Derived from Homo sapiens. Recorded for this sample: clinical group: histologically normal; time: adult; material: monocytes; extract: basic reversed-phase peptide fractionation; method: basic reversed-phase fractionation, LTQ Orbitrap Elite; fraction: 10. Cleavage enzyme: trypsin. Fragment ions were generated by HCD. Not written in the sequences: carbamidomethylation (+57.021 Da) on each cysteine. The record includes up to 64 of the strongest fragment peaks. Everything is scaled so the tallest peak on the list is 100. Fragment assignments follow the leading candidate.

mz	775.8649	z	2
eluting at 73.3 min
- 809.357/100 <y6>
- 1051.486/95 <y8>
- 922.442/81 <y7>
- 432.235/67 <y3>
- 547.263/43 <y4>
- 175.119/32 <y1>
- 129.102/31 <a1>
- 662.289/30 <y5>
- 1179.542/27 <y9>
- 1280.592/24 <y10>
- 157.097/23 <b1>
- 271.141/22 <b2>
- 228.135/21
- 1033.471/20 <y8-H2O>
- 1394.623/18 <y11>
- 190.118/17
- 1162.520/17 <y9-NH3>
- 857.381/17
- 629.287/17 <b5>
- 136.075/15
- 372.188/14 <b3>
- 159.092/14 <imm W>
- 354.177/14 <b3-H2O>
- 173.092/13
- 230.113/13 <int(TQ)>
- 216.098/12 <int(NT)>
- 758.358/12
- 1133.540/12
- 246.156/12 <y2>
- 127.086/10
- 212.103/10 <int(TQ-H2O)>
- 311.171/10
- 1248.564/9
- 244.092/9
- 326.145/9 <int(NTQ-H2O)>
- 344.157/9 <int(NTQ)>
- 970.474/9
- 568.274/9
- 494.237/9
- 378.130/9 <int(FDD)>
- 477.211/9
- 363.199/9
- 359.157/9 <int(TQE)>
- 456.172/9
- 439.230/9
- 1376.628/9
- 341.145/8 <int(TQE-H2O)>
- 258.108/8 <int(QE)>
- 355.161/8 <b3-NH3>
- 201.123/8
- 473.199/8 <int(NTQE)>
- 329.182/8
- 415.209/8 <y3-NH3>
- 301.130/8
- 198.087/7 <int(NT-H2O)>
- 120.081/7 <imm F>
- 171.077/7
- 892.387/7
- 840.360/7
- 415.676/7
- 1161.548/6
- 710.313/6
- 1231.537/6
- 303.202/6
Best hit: (carb)-LNTQEIFDDWAR
Posterior probability: 0.99
Next best: none found
PTMs: carbamylation on the N-terminus
Calculated monoisotopic mass: 1549.7161 Da
Precursor error: -0.6 ppm
Taxon: Homo sapiens
Measured neutral mass: 1549.715 Da
Stretches of unproven order: none